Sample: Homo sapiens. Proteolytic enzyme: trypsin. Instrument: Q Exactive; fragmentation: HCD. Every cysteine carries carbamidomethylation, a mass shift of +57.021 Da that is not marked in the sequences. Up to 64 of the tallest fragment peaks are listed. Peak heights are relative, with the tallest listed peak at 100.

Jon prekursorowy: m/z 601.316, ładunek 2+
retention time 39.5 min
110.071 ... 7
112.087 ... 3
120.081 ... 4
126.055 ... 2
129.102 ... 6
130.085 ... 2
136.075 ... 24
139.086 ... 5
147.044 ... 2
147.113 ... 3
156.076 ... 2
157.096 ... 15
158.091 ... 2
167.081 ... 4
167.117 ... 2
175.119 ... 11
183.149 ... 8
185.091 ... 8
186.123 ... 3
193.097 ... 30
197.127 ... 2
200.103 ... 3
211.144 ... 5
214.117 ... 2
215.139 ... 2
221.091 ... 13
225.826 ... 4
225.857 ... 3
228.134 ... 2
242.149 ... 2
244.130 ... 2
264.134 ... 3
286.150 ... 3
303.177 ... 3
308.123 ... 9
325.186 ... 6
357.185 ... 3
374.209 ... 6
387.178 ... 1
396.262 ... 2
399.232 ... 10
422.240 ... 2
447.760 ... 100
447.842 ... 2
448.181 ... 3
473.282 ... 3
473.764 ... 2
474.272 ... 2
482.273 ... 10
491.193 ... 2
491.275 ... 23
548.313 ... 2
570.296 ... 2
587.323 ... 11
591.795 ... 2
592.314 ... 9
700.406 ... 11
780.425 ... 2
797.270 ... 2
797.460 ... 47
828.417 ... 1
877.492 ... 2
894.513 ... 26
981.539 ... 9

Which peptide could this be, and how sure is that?
GYSPPLNVAQR
Chance of being right: 99%

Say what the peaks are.
R-NH3 immonium: 112.09
Y immonium: 136.08
int SP-CO: 157.10
y1-NH3: 158.09
int SP-H2O: 167.08
y1: 175.12
int PL-CO: 183.15
int SP: 185.09
int NV-CO: 186.12
a2: 193.10
int AQ: 200.10
int PL: 211.14
int NV: 214.12
b2: 221.09
int LN: 228.13
y2-NH3: 286.15
y2: 303.18
b3: 308.12
int PLN: 325.19
y3-NH3: 357.19
y3: 374.21
y7^2: 399.23
int PPLN: 422.24
y8^2: 447.76
y4: 473.28
y9-H2O^2: 482.27
y9^2: 491.28
y5-NH3: 570.30
y5: 587.32
precursor-H2O^2: 592.31
y6: 700.41
y7: 797.46
b8: 828.42
y8-NH3: 877.49
y8: 894.51
y9: 981.54